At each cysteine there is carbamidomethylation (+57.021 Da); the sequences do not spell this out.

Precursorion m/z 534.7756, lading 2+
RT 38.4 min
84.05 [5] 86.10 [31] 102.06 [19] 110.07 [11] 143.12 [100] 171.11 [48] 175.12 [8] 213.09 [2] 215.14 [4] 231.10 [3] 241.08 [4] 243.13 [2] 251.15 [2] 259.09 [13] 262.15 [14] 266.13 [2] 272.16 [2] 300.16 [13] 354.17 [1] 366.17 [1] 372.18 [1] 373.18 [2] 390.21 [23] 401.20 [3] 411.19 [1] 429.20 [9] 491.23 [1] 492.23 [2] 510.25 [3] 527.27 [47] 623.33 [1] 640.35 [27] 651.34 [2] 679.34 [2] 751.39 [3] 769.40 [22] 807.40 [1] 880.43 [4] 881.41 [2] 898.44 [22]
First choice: GLEELHQSR
Reliability: secure, 99%
Elemental formula: C44H73N15O16 | Calculated mass: 1067.5360 Da | Error: +0.6 ppm | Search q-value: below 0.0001 | Source protein: Mitochondrial ribosomal protein S18 (LtaPh_3623400, A0A640KWC9) | Observed mass: 1067.537 Da | Order not shown by the fragments: G1-L2
Ions assigned: y1 at 175.12; y2 at 262.15; y3 at 390.21; y4 at 527.27; y5 at 640.35; y6 at 769.40; y7 at 898.44; b2 at 171.11; b3 at 300.16; b4 at 429.20; b6 at 679.34; b7 at 807.40; y3-NH3 at 373.18; y4-NH3 at 510.25; y5-NH3 at 623.33; y6-H2O at 751.39; y7-H2O at 880.43; y7-NH3 at 881.41; b4-H2O at 411.19; a2 at 143.12; a3 at 272.16; a4 at 401.20; a6 at 651.34; internal LE-CO at 215.14; internal EE-CO at 231.10; internal EE-H2O at 241.08; internal LE at 243.13; internal LH at 251.15; internal EE at 259.09; internal HQ at 266.13; internal LEE-H2O at 354.17; internal LEE at 372.18; imm E-H2O at 84.05; imm L/I at 86.10; imm E at 102.06; imm H at 110.07

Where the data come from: The study's record names Leishmania tarentolae and Trypanosoma cruzi cruzi. Peptides were produced with trypsin as the protease. Spectra from Q Exactive.